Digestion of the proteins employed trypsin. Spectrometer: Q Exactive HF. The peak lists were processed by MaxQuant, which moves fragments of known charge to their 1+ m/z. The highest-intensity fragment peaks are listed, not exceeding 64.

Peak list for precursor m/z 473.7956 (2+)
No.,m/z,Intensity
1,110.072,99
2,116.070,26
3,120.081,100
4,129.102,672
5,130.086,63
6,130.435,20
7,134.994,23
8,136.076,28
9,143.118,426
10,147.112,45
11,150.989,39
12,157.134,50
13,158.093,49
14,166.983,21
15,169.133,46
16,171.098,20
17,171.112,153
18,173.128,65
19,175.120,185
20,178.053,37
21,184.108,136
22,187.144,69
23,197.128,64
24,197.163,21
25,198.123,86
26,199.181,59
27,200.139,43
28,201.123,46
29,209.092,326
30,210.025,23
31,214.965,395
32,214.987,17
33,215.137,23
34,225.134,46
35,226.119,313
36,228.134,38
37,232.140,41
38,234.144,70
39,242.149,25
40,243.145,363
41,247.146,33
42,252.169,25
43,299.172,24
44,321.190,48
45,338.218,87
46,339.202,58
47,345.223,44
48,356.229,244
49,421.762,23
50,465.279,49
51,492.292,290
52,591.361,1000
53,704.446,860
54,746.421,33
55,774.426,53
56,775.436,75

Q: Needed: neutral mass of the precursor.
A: 945.577 Da [(m/z − 1.00728) × 2].

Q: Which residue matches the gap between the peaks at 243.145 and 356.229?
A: Observed difference: 113.084. Matching residue: leucine or isoleucine (L/I). Residue mass: 113.084.

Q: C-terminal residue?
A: Residue: arginine (R).

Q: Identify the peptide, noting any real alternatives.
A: NKIVFIGR (good)

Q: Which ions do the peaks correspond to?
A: 591.361 y5, 704.446 y6, 143.118 int IG-CO, 243.145 b2, 226.119 b2-NH3, 492.292 y4, 356.229 b3, 175.120 y1, 171.112 int IG, 120.081 F immonium, 338.218 b3-H2O, 339.202 b3-NH3, 465.279 prec-NH3^2, 158.093 y1-NH3, 225.134 b2-H2O, 345.223 y3, 232.140 y2, 247.146 int VF

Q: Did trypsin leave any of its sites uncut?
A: 1, namely after K2.